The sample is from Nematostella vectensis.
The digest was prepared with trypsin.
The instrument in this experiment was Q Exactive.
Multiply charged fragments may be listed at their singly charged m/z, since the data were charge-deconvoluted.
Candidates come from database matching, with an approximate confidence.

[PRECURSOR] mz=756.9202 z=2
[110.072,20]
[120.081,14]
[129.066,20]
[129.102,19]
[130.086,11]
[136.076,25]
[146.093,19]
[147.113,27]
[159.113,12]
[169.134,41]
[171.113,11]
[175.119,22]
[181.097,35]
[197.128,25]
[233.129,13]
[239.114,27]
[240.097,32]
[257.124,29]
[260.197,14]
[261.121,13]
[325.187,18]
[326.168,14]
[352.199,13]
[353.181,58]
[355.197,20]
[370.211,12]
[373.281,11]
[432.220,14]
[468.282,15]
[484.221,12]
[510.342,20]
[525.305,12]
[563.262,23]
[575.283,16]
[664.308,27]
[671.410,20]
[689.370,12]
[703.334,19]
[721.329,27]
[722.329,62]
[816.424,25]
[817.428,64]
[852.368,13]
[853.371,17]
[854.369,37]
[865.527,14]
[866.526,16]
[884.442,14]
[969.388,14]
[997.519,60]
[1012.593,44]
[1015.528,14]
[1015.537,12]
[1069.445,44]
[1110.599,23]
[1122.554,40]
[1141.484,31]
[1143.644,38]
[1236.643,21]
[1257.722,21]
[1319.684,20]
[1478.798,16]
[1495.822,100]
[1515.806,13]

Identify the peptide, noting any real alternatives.
QQIMFNLQHLIK (0.99)

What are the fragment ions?
110.072 -> imm H | 120.081 -> imm F | 129.102 -> y1-H2O | 130.086 -> y1-NH3 | 147.113 -> y1 | 239.114 -> b2-H2O | 240.097 -> b2-NH3 | 257.124 -> b2 | 260.197 -> y2 | 352.199 -> b3-H2O | 353.181 -> b3-NH3 | 370.211 -> b3 | 373.281 -> y3 | 484.221 -> b4-NH3 | 510.342 -> y4 | 865.527 -> y7 | 1012.593 -> y8 | 1122.554 -> b9-H2O | 1143.644 -> y9

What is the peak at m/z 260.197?
m/z 260.197 is due to y2, that is, the last 2 residues (IK), charge 1+.

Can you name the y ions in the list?
y1, y2, y3, y4, y7, y8 and y9.

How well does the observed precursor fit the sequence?
Error in ppm: -1.6 (calculated m/z 756.9214).

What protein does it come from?
methylmalonate-semialdehyde dehydrogenase (CoA acylating) (NEMVEDRAFT_v1g177644, A7RGP1), residues 98 to 109 (not unique: other genes encoding it, 1).